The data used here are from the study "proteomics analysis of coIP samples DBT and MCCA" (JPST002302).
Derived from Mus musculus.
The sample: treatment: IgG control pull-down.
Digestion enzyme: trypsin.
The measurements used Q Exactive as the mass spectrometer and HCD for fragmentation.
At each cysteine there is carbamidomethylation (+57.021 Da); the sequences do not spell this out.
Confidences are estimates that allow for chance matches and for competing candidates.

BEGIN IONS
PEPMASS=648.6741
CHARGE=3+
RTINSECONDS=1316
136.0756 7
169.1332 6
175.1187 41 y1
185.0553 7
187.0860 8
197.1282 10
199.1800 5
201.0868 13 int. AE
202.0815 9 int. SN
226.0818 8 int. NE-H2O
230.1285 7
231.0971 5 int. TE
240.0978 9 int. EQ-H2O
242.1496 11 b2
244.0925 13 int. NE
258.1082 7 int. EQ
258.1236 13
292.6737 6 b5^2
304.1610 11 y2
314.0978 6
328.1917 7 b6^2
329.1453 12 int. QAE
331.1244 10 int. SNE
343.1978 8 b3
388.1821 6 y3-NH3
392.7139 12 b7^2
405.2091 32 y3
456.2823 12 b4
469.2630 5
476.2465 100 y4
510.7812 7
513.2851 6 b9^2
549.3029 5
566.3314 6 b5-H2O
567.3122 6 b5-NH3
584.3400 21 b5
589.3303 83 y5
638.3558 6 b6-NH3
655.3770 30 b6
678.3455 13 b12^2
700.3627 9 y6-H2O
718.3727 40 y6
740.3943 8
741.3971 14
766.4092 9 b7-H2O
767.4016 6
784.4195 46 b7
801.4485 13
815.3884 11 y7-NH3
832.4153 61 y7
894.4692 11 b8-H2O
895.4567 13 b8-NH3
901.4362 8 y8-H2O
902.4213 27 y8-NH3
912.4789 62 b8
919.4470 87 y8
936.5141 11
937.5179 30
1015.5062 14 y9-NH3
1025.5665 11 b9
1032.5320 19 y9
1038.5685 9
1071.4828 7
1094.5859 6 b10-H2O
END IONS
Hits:
1) (ac)-KATLQAEQLSNELATER (confidence 99%)
Chemical formula: C81H138N24O31 | Theoretical neutral mass: 1942.9960 Da | Precursor mass error: +2.3 ppm | Matched intensity: 84% | Backbone bonds with an ion: 15 of 16 | Species: Mus musculus | Order not shown by the fragments: K1-A2